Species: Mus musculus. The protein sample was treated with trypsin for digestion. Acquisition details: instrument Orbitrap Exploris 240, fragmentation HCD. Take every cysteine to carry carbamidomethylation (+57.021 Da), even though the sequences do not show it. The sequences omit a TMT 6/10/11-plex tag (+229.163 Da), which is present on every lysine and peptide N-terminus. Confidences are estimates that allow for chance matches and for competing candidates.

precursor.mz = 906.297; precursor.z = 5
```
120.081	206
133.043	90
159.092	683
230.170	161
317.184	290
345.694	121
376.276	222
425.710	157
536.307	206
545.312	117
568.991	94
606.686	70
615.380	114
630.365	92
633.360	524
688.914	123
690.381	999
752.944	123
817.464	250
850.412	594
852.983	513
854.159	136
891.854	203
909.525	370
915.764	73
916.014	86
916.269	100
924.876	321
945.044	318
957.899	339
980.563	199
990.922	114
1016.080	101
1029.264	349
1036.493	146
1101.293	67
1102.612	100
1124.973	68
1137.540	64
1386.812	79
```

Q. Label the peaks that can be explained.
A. 376.276: y1 +K, 536.307: y2 +C, 633.360: y3 +P, 317.184: y3++, 690.381: y4 +G, 345.694: y4++, 850.412: y5 +C, 425.710: y5++, 1036.493: y6 +W, 1137.540: y7 +T, 615.380: b7++, 688.914: b8++ +F, 752.944: b9++ +Q, 817.464: b10++ +E, 852.983: b11++ +A, 909.525: b12++ +L, 945.044: b13++ +A, 980.563: b14++ +A, 1016.080: b15++ +A, 854.159: b18+++ +GDK, 891.854: b19+++ +L, 1386.812: b20++ +V, 924.876: b20+++, 957.899: b21+++ +V, 990.922: b22+++ +V, 1029.264: b23+++ +D, 120.081: imm. F, 133.043: imm. C(cam), 159.092: imm. W, 230.170: tag ion

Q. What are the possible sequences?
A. LIESKEAFQEALAAAGDKLVVVDFSATWCGPCK
ID confidence: high, 99%

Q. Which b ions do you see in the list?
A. b7, b8, b9, b10, b11, b12, b13, b14, b15, b18, b19, b20, b21, b22 and b23.

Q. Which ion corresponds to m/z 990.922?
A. The annotation at m/z 990.922 is b22+++, which stands for the first 22 residues (LIESKEAFQEALAAAGDKLVVV), charge 3+.

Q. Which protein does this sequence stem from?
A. Thioredoxin (Txn, P10639), residues 4 to 36.